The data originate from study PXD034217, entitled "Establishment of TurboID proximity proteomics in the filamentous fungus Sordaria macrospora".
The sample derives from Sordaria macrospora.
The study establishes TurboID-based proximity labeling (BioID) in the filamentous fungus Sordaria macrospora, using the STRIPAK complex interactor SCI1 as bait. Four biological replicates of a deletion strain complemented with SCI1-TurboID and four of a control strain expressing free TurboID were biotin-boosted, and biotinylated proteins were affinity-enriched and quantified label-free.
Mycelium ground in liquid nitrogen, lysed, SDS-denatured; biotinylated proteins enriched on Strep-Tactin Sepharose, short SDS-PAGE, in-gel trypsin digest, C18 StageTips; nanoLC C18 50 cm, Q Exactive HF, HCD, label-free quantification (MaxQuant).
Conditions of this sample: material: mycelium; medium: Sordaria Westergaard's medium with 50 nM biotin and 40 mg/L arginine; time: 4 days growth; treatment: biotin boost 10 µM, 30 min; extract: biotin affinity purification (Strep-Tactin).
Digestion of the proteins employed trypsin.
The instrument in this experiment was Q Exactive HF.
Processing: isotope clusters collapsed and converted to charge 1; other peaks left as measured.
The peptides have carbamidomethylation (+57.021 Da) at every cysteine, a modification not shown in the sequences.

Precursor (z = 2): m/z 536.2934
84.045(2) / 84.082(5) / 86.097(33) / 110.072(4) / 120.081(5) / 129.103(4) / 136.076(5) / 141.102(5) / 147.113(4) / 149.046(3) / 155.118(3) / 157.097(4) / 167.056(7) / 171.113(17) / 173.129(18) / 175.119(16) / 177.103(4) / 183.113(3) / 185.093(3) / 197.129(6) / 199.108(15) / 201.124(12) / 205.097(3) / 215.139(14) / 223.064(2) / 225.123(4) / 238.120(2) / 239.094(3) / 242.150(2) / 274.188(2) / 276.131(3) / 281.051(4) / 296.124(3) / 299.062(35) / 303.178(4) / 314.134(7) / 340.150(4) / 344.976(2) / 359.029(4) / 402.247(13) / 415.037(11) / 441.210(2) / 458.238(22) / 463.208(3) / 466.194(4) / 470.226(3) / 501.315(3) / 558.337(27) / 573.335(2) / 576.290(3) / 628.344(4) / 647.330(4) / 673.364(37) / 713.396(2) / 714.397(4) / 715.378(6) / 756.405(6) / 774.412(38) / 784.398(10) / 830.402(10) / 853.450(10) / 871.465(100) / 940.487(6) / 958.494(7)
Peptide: LSPTDGVVQR
Probability correct: 99%
Modified residues: none
Calculated mass: 1070.5720 Da
Precursor error: +0.2 ppm
Matched intensity: 64%
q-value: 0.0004
Source protein: ABC transporter domain-containing protein (SMACR_05099, A0A8S8ZWU8)
Location: 444-453
Neutral mass: 1070.572 Da
Order not fixed by the main ion series: none
Interpreted peaks:
84.045,imm(Q-NH3)
86.097,imm(L/I)
129.103,int(GV-CO)
157.097,int(GV)
171.113,int(PT-CO)
173.129,a2
175.119,y1
183.113,b2-H2O
185.093,int(SP)
199.108,int(PT)
201.124,b2
296.124,int(PTD-H2O)
303.178,y2
314.134,int(PTD)
402.247,y3
470.226,int(PTDGV)
501.315,y4
558.337,y5
673.364,y6
756.405,y7-H2O
774.412,y7
853.450,y8-H2O
871.465,y8
940.487,y9-H2O
958.494,y9